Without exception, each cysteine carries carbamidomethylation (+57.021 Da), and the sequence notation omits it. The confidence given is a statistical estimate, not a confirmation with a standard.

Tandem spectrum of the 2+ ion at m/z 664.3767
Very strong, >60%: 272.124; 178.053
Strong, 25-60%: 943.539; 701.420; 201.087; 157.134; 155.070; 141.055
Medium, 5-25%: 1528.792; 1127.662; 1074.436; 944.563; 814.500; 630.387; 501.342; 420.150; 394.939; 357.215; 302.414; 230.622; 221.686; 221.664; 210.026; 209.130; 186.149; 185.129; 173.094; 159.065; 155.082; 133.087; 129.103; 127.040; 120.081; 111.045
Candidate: AEAIEIAEGLLAK
Confidence: 99%
Monoisotopic mass: 1326.7395 Da
Mass error: -0.5 ppm
Intensity explained: 36%
Bonds covered: 7 of 12
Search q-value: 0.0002
Measured neutral mass: 1326.739 Da
Residues the ladder does not order: A1-E2, G9-K13
Fragment ions: 501.342 -> y5+ | 630.387 -> y6+ | 701.420 -> y7+ | 814.500 -> y8+ | 943.539 -> y9+ | 1127.662 -> y11+ | 201.087 -> b2+ | 272.124 -> b3+ | 129.103 -> y1-H2O+ | 173.094 -> a2+

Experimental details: Protease used: trypsin. Spectra from Orbitrap Fusion. Multiply charged fragments may be listed at their singly charged m/z, since the data were charge-deconvoluted.